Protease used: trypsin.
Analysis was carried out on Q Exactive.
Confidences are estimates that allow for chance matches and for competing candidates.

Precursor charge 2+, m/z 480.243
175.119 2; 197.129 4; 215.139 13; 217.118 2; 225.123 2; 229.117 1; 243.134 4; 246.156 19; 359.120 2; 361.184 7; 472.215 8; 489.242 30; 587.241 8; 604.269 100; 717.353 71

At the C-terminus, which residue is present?
That is arginine (R).

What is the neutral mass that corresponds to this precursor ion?
Using (m/z − 1.00728) × 2, the mass is 958.471 Da.

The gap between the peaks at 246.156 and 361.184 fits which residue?
Gap: 115.028 | Match: aspartate (D) | Residue mass: 115.027

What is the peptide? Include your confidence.
  ELIDQDAR - 99%

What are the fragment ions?
175.119 -> y1; 215.139 -> a2; 225.123 -> b2-H2O; 229.117 -> internal ID; 243.134 -> b2; 246.156 -> y2; 359.120 -> internal DQD; 361.184 -> y3; 472.215 -> y4-NH3; 489.242 -> y4; 587.241 -> y5-NH3; 604.269 -> y5; 717.353 -> y6

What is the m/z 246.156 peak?
At m/z 246.156: y2, corresponding to the last 2 residues (AR), charge 1+.

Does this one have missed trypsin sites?
None were missed.

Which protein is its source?
Annexin A2 (ANXA2, P07355), residues 189 to 196.

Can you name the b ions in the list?
b2.